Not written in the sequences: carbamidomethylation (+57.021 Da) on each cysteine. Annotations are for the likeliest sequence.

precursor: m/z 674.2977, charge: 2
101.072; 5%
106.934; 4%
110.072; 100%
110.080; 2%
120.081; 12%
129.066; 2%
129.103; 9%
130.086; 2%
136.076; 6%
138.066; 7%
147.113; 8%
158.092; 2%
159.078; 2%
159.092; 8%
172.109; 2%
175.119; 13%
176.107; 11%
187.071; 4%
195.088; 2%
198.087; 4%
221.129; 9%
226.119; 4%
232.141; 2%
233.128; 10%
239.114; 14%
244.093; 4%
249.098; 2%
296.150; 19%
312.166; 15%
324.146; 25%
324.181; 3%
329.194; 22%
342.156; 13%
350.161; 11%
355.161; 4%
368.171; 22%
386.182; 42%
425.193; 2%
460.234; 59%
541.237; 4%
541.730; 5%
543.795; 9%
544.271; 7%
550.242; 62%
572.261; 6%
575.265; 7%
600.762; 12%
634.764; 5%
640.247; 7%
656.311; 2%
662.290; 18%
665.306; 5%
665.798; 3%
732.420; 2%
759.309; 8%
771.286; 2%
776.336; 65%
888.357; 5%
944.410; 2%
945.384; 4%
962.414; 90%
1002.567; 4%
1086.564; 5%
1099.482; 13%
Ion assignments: y1 = 175.12; y2 = 232.14; y3 = 329.19; y4 = 460.23; y5 = 575.27; y6 = 662.29; y7 = 776.34; y8 = 962.41; y9 = 1099.48; y9^2 = 550.24; y10^2 = 600.76; b3 = 386.18; b4 = 572.26; b7 = 888.36; y1-NH3 = 158.09; y3-NH3 = 312.17; y7-NH3 = 759.31; y8-H2O = 944.41; y8-NH3 = 945.38; y9-H2O^2 = 541.24; y9-NH3^2 = 541.73; b3-H2O = 368.17; a2 = 221.13; int TH = 239.11; int HW-CO = 296.15; int HW = 324.15; int THW = 425.19; Imm-H = 110.07; Imm-F = 120.08; Imm-W = 159.09
Matches:
- FTHWNSDMPGR (confident)
Calculated monoisotopic mass: 1346.5826 Da | Mass error: -1.3 ppm | Bond coverage: 10 of 10 | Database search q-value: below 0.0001 | From protein: Macrophage mannose receptor 1 (MRC1, P22897) | Precursor neutral mass: 1346.581 Da | Residues whose order the peaks leave open: none

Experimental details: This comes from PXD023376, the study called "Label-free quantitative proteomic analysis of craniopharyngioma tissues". This one is from Homo sapiens. The sample: material: tumor tissue; clinical group: papillary craniopharyngioma. Enzyme: trypsin. Fragmentation: HCD; instrument: Q Exactive Plus.